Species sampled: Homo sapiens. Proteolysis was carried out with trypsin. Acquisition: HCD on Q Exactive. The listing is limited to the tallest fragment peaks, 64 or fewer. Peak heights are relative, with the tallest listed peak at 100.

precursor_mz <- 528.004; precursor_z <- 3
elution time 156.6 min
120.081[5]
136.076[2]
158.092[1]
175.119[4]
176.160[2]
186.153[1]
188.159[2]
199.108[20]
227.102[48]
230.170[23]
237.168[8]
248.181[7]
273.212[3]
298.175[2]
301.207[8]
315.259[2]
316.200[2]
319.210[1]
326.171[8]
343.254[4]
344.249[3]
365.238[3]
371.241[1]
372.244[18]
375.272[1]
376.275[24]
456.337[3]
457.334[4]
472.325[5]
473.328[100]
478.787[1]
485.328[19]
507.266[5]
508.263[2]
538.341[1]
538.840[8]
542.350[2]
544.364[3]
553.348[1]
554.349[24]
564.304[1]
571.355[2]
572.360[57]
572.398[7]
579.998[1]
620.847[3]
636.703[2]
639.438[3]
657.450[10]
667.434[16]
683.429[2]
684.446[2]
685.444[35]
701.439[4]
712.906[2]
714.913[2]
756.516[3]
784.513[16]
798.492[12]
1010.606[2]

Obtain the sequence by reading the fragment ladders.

For precursor m/z 528.004 and charge 3+: neutral mass 1580.990 Da.

y series, C-terminal residue first, counted from water plus a proton (19.018):
y1 376.275: +357.257 = K(+229.16)
y2 473.328: +97.053 = P
y3 572.398: +99.070 = V
y4 701.439: +129.041 = E
y5 798.492: +97.053 = P
End of the y ladder to MH+: 783.51 = a gap of unknown composition

We read the b series from the N-terminus, starting from a proton (1.007):
b1 301.207: +300.200 = A with the terminal +229.16
b2 372.244: +71.037 = A
b3 485.328: +113.084 = L/I
b4 572.360: +87.032 = S
b5 685.444: +113.084 = L/I
b6 784.513: +99.069 = V
b8 1010.606: +226.093 = a mass that would fit E + P
Subtract the last b ion from the whole peptide (MH+, less water): 553.38 = a gap of unknown composition

The spectrum matches [+229.1629]-AAISLVPEVPK[+229.1629], whose calculated mass is 1580.991 Da. The mass differences alone cannot distinguish L from I.

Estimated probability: 99%
Fragment annotation: 473.328 is y2, 572.360 is b4, 227.102 is int(PE), 685.444 is b5, 376.275 is y1, 554.349 is b4-H2O, 230.170 is tag ion, 199.108 is int(PE-CO), 485.328 is b3, 372.244 is b2, 667.434 is b5-H2O, 784.513 is b6, 798.492 is y5, 657.450 is a5, 237.168 is y2++, 326.171 is int(VPE), 301.207 is b1, 572.398 is y3, 457.334 is a3, 701.439 is y4, 344.249 is a2, 756.516 is a6, 544.364 is a4, 273.212 is a1, 1010.606 is b8, 683.429 is y4-H2O